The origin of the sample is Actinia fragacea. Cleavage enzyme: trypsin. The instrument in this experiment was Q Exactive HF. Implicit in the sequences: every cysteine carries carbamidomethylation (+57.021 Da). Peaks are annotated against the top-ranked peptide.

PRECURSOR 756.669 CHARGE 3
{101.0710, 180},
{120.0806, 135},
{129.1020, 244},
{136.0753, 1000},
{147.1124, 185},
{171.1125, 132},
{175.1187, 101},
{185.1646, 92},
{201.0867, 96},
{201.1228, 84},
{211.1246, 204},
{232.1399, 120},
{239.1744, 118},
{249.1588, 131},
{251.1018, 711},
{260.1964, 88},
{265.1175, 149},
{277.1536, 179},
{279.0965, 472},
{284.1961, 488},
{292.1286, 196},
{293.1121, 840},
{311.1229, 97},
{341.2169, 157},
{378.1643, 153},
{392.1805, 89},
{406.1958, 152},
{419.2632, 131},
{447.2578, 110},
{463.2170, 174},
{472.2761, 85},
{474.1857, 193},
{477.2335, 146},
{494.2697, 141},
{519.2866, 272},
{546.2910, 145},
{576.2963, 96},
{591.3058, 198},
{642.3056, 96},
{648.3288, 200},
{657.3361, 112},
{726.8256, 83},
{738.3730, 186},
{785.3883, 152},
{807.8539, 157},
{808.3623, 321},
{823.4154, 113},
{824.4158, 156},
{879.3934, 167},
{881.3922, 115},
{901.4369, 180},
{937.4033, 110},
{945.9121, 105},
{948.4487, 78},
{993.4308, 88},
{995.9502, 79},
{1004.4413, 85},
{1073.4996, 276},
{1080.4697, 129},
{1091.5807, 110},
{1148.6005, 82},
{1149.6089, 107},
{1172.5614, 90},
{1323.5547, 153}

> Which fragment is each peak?
175.12: y1; 232.14: y2; 519.29: y5; 648.33: y6; 808.36: y7; 879.39: y8; 993.43: y9; 1080.47: y10; 1323.55: y12; 807.85: y14(2+); 881.39: y15(2+); 945.91: y16(2+); 279.10: b2; 378.16: b3; 937.40: y16-NH3(2+); 251.10: a2; 392.18: YVE internal; 101.07: immonium Q; 120.08: immonium F; 136.08: immonium Y

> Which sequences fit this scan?
DYVEFYKDQSNACESSIGR, probability 99%

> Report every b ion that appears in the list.
b2 and b3.